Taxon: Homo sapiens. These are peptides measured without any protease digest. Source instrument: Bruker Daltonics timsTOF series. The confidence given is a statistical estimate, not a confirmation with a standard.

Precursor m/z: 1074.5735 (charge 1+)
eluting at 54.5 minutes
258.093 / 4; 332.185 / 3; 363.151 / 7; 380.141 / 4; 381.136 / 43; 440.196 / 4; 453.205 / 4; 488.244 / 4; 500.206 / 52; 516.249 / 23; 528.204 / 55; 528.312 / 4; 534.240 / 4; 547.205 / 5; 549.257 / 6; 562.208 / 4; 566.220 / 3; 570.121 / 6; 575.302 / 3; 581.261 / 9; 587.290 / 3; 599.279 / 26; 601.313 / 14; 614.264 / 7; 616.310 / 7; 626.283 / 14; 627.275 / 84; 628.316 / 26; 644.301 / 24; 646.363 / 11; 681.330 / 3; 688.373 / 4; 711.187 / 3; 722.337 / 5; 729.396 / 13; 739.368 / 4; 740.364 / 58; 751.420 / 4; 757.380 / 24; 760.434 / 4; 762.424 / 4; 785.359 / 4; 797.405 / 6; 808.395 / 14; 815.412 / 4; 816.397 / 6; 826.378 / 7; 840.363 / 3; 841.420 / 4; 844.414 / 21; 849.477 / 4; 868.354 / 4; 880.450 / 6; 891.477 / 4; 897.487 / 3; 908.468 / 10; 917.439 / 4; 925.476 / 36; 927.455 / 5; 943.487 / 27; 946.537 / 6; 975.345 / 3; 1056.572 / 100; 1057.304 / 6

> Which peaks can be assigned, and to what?
516.249 int. PGDFV | 528.204 b5-NH3+ | 616.310 a6+ | 626.283 b6-H2O+ | 627.275 b6-NH3+ | 644.301 b6+ | 729.396 a7+ | 739.368 b7-H2O+ | 740.364 b7-NH3+ | 757.380 b7+ | 826.378 b8-H2O+ | 844.414 b8+ | 849.477 y8+ | 925.476 b9-H2O+ | 943.487 b9+ | 946.537 y9+ | 1056.572 p-H2O+

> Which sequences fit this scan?
QPGDFVLSVL, 99%

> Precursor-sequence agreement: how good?
-8.8 ppm, based on a calculated m/z of 1074.5830.

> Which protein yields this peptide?
Tyrosine-protein phosphatase non-receptor type 6 (PTPN6, P29350), residues 141 to 150.

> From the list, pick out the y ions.
y8 and y9.